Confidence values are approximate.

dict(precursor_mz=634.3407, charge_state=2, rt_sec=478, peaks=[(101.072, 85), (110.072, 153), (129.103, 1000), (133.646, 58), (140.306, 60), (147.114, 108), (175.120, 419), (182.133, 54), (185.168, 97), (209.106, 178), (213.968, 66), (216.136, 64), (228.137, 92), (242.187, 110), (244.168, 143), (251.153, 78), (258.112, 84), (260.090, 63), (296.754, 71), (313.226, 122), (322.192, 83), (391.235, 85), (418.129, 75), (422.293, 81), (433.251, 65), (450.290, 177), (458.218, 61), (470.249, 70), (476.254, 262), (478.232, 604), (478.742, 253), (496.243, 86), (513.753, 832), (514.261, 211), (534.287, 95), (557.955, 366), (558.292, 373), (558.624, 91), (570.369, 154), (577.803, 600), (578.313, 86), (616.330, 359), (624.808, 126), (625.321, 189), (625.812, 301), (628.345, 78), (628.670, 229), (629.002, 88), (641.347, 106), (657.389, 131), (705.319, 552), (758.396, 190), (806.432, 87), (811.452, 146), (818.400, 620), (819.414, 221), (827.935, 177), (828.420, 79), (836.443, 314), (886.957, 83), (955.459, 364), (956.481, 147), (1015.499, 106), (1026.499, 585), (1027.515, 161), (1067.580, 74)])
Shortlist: {"LKAHLNDATER": "90%"}
Chemical formula: C53H90N18O18
Mass error: -0.9 ppm
Intensity explained: 44%
Bond coverage: 7 of 10
Stretches of unproven order: N6-D7, A8-E10
Fragment ions:
y9++: 513.753
y7: 818.400
y8++: 478.232
y10++: 577.803
y9: 1026.499
y6: 705.319
y1: 175.120
y8: 955.459
y4: 476.254
internal-AH: 209.106
b4: 450.290
immonium H: 110.072
b3: 313.226
b2: 242.187
internal-LN: 228.137
internal-HL: 251.153
b4-NH3: 433.251

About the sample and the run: The study's record names Nitratidesulfovibrio vulgaris str. Hildenborough and Methanococcus maripaludis S2. Sample details: material: whole cells; medium: CCMA medium, anaerobic, 37 °C; time: stationary phase. The proteins underwent trypsin digestion. Acquisition details: instrument Orbitrap Exploris 480, fragmentation HCD.